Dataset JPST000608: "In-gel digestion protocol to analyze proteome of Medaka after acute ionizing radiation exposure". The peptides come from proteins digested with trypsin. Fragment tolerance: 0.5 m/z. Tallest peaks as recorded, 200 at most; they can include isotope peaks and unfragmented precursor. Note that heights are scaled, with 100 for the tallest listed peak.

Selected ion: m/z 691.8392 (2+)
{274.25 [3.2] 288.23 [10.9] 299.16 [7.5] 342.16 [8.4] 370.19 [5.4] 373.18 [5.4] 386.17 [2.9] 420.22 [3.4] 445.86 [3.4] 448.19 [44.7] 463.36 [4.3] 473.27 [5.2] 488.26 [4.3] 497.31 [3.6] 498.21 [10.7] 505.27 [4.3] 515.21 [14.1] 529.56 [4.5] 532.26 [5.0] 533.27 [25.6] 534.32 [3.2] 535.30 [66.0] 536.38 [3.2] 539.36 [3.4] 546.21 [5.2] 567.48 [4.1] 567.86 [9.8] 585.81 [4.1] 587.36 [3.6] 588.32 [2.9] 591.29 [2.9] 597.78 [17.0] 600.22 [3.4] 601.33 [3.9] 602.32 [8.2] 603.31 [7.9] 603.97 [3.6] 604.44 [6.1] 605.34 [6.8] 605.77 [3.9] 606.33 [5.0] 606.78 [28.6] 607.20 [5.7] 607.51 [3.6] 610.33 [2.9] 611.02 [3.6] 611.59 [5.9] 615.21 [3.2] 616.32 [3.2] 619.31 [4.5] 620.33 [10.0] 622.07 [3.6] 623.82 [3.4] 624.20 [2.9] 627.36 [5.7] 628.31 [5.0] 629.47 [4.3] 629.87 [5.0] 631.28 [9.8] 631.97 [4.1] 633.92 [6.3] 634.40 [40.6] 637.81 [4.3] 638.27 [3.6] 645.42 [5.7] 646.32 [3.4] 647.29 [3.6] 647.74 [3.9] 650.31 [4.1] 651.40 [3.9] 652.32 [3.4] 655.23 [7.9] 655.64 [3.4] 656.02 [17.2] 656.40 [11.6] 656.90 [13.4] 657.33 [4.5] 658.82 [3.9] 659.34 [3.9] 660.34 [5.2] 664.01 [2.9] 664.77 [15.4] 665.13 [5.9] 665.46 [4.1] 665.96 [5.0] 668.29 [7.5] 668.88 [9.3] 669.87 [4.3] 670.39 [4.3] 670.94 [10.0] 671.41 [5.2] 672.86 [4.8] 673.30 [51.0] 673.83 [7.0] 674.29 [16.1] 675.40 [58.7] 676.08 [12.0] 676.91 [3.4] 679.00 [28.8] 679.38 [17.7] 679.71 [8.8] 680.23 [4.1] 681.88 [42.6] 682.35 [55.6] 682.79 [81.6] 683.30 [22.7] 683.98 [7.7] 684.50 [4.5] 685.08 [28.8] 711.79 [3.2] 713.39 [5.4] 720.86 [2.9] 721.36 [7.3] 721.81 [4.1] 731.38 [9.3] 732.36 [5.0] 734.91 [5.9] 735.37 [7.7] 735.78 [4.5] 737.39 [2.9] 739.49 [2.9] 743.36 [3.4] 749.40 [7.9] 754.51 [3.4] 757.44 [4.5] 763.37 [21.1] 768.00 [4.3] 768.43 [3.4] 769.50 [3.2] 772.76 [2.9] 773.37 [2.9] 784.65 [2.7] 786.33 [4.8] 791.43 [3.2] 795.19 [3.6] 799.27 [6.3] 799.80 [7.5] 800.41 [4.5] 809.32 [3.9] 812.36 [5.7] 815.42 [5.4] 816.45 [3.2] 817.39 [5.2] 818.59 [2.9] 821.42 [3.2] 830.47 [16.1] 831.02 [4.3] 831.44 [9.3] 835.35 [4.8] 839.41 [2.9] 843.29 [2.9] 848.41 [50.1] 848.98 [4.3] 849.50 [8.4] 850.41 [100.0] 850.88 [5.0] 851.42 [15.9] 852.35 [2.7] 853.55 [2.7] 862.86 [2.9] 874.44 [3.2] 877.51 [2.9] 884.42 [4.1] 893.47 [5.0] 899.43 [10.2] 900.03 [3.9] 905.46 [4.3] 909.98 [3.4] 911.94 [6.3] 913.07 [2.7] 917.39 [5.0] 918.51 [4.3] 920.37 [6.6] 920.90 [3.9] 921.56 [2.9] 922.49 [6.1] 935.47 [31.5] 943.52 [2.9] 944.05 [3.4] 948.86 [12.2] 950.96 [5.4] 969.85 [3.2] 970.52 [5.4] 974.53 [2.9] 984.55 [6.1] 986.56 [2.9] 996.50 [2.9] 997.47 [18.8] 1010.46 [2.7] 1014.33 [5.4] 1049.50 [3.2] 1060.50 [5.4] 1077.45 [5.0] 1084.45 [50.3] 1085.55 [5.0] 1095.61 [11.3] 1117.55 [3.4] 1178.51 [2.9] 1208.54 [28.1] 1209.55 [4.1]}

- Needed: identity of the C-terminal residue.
  Arginine, R.

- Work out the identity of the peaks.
  y2+ (288.23), y3+ (448.19), y4+ (535.30), y5+ (634.40), y6+ (763.37), y7+ (850.41), y8+ (997.47), y9+ (1084.45), y10++ (606.78), b3+ (299.16), b4+ (386.17), b5+ (533.27), b6+ (620.33), b7+ (749.40), b8+ (848.41), b9+ (935.47), b10+ (1095.61), b11+ (1208.54), b5-H2O+ (515.21), b6-H2O+ (602.32), b7-H2O+ (731.38), b8-H2O+ (830.47), b9-H2O+ (917.39), b10-H2O+ (1077.45), a5+ (505.27), p-H2O++ (682.79), b5+ isotope (534.32), y4+ isotope (536.38), y9+ isotope (1085.55), b11+ isotope (1209.55)

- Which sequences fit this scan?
  GLQSFSEVSC[+57.0215]IR
ID confidence: 99%
Other candidates: n/a

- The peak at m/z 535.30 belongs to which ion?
  The m/z 535.30 peak is y4+, meaning the last 4 residues (SCIR), charge 1+.

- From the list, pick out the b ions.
  b3, b4, b5, b6, b7, b8, b9, b10 and b11.